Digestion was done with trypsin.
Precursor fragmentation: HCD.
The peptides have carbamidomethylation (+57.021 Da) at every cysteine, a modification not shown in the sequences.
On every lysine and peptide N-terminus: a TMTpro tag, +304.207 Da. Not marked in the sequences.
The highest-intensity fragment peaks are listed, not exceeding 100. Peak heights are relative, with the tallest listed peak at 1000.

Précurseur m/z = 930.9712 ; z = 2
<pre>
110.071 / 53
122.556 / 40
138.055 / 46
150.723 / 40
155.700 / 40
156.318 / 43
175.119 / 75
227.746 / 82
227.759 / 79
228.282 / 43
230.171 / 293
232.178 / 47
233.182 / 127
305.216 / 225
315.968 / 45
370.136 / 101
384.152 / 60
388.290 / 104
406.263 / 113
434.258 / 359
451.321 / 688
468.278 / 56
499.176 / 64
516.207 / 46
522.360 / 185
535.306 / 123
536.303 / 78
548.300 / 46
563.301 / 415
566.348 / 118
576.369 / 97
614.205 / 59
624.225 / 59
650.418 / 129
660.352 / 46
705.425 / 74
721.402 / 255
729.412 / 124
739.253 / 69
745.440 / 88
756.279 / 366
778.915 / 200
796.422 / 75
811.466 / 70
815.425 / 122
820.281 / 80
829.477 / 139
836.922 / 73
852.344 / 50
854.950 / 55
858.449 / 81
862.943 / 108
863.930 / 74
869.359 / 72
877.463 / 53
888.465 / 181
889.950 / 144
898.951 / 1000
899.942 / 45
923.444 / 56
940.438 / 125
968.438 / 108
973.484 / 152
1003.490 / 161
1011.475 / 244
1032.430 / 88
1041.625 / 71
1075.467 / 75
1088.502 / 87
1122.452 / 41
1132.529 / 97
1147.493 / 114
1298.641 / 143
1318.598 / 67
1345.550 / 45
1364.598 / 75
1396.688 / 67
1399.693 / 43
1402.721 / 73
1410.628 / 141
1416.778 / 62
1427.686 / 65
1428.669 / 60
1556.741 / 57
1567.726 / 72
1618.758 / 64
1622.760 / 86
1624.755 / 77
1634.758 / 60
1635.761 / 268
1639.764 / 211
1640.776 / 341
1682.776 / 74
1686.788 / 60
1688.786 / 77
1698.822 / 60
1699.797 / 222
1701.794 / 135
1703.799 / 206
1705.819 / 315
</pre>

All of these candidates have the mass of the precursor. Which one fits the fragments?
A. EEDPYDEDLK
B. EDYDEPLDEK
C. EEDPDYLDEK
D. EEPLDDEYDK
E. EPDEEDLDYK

EEPLDDEYDK, candidate D. Tally of matched b and y ions: 6 for A, 4 for B, 6 for C, 15 for D and 6 for E.

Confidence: very high
Annotation: 451.321 y_1, 563.301 b_2, 434.258 b_1, 305.216 cleaved tag, 888.465 b_5, 1003.490 b_6, 973.484 y_5, 1298.641 y_8, 1410.628 b_9, 729.412 y_3, 535.306 a_2, 566.348 y_2, 406.263 a_1, 1132.529 b_7, 1088.502 y_6, 858.449 y_4, 1427.686 y_9, 660.352 b_3